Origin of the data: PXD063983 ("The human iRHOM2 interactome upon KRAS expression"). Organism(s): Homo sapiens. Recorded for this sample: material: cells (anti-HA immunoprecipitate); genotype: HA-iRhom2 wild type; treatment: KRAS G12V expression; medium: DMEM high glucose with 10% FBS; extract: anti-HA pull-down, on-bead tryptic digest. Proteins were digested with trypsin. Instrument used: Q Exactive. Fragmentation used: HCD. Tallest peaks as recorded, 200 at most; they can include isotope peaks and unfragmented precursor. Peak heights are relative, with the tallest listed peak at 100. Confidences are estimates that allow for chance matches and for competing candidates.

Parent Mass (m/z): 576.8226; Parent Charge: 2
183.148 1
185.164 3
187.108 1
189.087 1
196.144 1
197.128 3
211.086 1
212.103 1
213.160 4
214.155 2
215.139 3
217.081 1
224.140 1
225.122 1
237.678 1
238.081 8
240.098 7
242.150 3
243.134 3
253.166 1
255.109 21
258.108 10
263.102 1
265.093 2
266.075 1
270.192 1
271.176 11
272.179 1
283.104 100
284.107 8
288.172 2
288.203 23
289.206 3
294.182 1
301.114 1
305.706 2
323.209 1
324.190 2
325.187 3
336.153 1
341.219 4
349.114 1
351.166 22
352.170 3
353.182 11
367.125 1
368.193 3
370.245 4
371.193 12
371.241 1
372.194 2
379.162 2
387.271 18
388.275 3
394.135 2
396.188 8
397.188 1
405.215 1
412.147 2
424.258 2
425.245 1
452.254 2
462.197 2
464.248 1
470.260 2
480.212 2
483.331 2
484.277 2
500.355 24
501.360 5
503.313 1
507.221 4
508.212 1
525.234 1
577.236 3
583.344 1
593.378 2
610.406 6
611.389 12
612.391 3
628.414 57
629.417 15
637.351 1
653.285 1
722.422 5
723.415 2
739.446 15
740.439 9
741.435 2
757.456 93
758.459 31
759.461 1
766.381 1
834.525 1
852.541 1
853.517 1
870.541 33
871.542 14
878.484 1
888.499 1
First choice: D(-18.01)GQIEQLVLR [85%]
Modifications: dehydration on D1; Molecular formula: C50H85N15O16; Theoretical neutral mass: 1151.6299 Da; Error: +0.7 ppm; Matched intensity: 84%; Bond coverage: 6 of 9; Species: Homo sapiens
Peaks accounted for: 185.164 [internal LV-28]; 213.160 [internal LV]; 214.155 [internal QI-28]; 215.139 [internal IE-28]; 225.122 [internal IE-18]; 240.098 [internal EQ-18]; 242.150 [internal QI]; 243.134 [internal IE]; 255.109 [a3]; 258.108 [internal EQ]; 265.093 [b3-18]; 266.075 [b3-17]; 270.192 [y2-18]; 271.176 [y2-17]; 272.179 [y2-17 isotope]; 283.104 [b3]; 284.107 [b3 isotope]; 288.203 [y2]; 289.206 [y2 isotope]; 341.219 [internal QLV]; 353.182 [internal QIE-18]; 368.193 [a4]; 370.245 [y3-17]; 371.193 [internal QIE]; 372.194 [internal QIE isotope]; 379.162 [b4-17]; 387.271 [y3]; 388.275 [y3 isotope]; 396.188 [b4]; 397.188 [b4 isotope]; 470.260 [internal EQLV]; 483.331 [y4-17]; 484.277 [internal IEQL]; 500.355 [y4]; 501.360 [y4 isotope]; 507.221 [b5-18]; 525.234 [b5]; 611.389 [y5-17]; 612.391 [y5-17 isotope]; 628.414 [y5]; 629.417 [y5 isotope]; 653.285 [b6]; 739.446 [y6-18]; 757.456 [y6]; 758.459 [y6 isotope]; 759.461 [y6 2nd isotope]; 853.517 [y7-17]; 870.541 [y7]; 871.542 [y7 isotope]